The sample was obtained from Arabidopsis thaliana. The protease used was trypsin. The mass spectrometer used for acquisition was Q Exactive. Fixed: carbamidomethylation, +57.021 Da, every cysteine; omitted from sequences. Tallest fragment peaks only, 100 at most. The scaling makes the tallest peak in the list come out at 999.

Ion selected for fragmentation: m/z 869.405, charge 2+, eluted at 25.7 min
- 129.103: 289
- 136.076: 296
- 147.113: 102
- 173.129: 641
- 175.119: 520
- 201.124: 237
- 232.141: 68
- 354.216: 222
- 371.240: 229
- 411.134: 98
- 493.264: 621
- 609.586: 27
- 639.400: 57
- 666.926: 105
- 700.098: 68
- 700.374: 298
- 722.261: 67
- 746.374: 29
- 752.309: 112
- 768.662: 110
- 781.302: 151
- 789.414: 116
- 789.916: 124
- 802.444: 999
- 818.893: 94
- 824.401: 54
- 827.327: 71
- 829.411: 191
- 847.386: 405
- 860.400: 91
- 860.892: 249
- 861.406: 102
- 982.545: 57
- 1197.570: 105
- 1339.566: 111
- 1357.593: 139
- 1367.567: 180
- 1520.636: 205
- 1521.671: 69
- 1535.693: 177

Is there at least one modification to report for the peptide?
No reportable modification.

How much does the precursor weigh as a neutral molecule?
1736.795 Da = 2 × (m/z − 1.00728).

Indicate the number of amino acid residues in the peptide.
A total of 14 residues.

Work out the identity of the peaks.
immonium Y = 136.08, a2 = 173.13, y1 = 175.12, b2 = 201.12, y3-NH3 = 354.22, y3 = 371.24, y8²⁺ = 493.26, y6 = 700.37, y7 = 829.41, prec-H2O²⁺ = 860.40, prec-NH3²⁺ = 860.89, y10-NH3 = 1197.57, a11 = 1339.57, y11-NH3 = 1357.59, b11 = 1367.57

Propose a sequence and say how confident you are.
{"TVYCNDRESNQPVR": "99%"}

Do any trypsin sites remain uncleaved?
Missed cleavage count: 1; located after R7.

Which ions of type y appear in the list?
y1, y3, y6, y7 and y8.

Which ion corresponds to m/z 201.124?
The peak at m/z 201.124 is the ion b2, which here means the first 2 residues (TV), charge 1+.